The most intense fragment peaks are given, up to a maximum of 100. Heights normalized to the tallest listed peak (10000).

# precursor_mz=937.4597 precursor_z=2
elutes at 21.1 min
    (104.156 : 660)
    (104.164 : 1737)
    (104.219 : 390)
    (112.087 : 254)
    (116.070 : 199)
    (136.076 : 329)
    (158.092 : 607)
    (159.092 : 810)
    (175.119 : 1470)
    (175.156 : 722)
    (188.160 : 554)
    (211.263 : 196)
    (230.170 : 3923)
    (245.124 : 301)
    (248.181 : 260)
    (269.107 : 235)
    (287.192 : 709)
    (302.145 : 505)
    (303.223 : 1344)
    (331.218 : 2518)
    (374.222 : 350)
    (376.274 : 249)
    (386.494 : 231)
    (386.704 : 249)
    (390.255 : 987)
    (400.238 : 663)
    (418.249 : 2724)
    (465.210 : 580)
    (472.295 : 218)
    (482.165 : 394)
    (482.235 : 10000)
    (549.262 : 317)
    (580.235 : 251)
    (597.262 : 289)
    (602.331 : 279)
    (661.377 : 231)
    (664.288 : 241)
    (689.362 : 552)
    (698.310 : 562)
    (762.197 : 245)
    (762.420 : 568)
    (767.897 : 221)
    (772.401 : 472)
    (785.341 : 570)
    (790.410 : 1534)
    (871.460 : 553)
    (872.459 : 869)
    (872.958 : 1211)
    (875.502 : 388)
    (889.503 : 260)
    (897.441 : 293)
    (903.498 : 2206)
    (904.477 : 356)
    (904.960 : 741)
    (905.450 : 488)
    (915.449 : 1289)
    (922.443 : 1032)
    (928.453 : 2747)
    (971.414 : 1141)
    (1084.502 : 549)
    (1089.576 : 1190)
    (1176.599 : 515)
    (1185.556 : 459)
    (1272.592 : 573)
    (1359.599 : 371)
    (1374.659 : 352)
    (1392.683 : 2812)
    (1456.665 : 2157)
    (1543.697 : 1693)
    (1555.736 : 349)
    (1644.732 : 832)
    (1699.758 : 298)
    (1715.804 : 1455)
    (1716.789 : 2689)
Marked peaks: y1 (175.119) | y4 (482.235) | y5 (597.262) | y6 (698.310) | y7 (785.341) | y8 (971.414) | y9 (1084.502) | y10 (1185.556) | y11 (1272.592) | y12 (1359.599) | y13 (1456.665) | y14 (1543.697) | b1 (331.218) | b2 (418.249) | b4 (602.331) | b5 (689.362) | b6 (790.410) | b7 (903.498) | b8 (1089.576) | b9 (1176.599) | b11 (1392.683) | b12 (1555.736) | y1-NH3 (158.092) | y2-NH3 (245.124) | y3-NH3 (302.145) | y4-NH3 (465.210) | y5-NH3 (580.235) | b2-H2O (400.238) | b6-H2O (772.401) | b11-H2O (1374.659) | a1 (303.223) | a2 (390.255) | a6 (762.420) | a7 (875.502) | precursor-H2O^2 (928.453) | Imm-R-NH3 (112.087) | Imm-Y (136.076) | Imm-W (159.092) | whole tag (230.170)
Suggested sequence: [TMT6plex]-TSPSSTLWSTDYGSR (prob. 99%)
Calculated monoisotopic mass: 1872.9057 Da; Mass error: -0.4 ppm; Share of listed intensity explained: 70%; Bond coverage: 13 of 14; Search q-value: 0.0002; Taxon: Gallus gallus; Measured neutral mass: 1872.905 Da; Order not fixed by the main ion series: G13-S14

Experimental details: Organism: Gallus gallus. Experimental condition: strain: specific-pathogen-free chicken; material: bursa of Fabricius; fraction: 5. Digestion enzyme: trypsin. MS/MS on Q Exactive Plus, fragmentation by HCD.